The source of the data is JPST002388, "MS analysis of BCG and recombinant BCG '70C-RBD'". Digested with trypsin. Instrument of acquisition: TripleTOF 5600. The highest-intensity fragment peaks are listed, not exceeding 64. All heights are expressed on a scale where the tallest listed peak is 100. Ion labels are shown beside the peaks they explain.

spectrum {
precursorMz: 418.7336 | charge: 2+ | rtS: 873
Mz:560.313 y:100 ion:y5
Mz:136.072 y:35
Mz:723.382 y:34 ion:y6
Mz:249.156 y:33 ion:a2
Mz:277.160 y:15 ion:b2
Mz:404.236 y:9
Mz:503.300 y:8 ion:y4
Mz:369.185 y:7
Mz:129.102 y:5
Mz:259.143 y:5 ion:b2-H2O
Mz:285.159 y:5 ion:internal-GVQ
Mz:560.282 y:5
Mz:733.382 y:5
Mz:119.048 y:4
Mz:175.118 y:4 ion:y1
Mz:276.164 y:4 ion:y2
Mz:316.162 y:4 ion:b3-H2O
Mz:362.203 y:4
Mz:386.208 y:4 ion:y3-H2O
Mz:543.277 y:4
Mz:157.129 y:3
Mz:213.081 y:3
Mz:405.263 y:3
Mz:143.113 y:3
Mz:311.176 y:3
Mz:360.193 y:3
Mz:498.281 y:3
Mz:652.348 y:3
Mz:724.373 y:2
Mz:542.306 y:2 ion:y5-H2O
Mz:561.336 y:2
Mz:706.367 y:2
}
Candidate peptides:
  LYGVQTR: 0.98
Chemical formula: C37H61N11O11
Monoisotopic mass: 835.4552 Da
Precursor mass error: -3.1 ppm
Cleavages seen: 5 of 6
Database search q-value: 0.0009